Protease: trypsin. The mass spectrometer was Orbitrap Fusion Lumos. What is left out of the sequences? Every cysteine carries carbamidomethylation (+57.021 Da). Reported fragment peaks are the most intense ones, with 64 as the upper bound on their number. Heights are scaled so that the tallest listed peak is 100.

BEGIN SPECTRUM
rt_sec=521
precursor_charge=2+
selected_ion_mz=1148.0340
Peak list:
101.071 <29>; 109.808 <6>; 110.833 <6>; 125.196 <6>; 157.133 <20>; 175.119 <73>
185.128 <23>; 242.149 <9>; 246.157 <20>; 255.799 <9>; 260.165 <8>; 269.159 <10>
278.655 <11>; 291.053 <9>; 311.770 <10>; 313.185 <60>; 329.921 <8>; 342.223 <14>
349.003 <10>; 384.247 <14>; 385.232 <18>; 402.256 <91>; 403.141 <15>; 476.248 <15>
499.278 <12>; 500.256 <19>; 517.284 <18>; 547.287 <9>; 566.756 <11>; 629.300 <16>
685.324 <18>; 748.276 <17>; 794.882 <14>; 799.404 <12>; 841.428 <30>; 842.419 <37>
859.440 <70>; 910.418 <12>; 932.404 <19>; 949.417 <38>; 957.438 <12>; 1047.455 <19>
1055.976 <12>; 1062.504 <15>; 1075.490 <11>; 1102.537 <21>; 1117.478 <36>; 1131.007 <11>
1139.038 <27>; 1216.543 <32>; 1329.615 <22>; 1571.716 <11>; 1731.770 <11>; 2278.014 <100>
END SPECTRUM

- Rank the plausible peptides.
  ALQYACGNALVCDNVEDARR (prob. 99%)

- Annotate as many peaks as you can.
  imm Q 101.071, a(2) 157.133, y(1) 175.119, b(2) 185.128, internal LQ 242.149, b(3) 313.185, y(3)-H2O 384.247, y(3)-NH3 385.232, y(3) 402.256, internal ACGN 403.141, b(4) 476.248, y(4)-H2O 499.278, y(4)-NH3 500.256, y(4) 517.284, b(5) 547.287, y(5)-NH3 629.300, y(14) 2+ 794.882, y(7)-H2O 841.428, y(7)-NH3 842.419, y(7) 859.440, y(16) 2+ 910.418, b(9)-NH3 932.404, b(9) 949.417, y(8)-NH3 957.438, y(18)-NH3 2+ 1047.455, y(18) 2+ 1055.976, b(10) 1062.504, y(9)-NH3 1117.478, precursor-H2O 2+ 1139.038, y(10)-NH3 1216.543, y(11)-NH3 1329.615, y(14)-NH3 1571.716, y(15)-NH3 1731.770

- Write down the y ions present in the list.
  y1, y3, y4, y7, y14, y16 and y18.

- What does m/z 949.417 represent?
  The ion observed at m/z 949.417 is b(9). It represents the first 9 residues (ALQYACGNA), charge 1+.

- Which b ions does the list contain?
  b2, b3, b4, b5, b9 and b10.

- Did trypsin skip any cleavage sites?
  1, on the C-terminal side of R19.